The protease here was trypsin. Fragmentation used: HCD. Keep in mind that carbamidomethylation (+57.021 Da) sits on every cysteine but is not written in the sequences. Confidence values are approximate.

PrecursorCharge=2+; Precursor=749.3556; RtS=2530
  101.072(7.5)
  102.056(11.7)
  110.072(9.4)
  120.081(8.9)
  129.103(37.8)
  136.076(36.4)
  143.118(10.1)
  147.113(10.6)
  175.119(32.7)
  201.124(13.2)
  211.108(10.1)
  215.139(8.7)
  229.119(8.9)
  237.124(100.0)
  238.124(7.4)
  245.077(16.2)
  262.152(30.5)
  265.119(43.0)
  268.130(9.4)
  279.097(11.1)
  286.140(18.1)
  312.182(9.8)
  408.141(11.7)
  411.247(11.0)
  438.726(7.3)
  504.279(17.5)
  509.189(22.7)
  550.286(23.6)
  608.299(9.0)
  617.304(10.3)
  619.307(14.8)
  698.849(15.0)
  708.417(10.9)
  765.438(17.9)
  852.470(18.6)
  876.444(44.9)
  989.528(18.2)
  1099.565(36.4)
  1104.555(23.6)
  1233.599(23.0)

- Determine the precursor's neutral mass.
  1496.697 Da, from (m/z − 1.00728) × 2.

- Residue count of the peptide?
  Residues: 12.

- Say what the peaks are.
  175.12 y1 | 262.15 y2 | 504.28 y4 | 619.31 y5 | 876.44 y7 | 438.73 y7++ | 989.53 y8 | 1104.56 y9 | 1233.60 y10 | 617.30 y10++ | 265.12 b2 | 509.19 b4 | 608.30 y10-H2O++ | 237.12 a2 | 201.12 int. DI-CO | 229.12 int. DI | 245.08 int. ED | 408.14 int. YED | 102.06 imm(E) | 136.08 imm(Y)

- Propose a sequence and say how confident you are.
  TYEDIKEN[Deamidated]LESR
Match probability: 0.99

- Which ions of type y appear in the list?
  y1, y2, y4, y5, y7, y8, y9 and y10.

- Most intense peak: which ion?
  At m/z 237.124: a2, corresponding to the first 2 residues (TY), charge 1+, minus CO.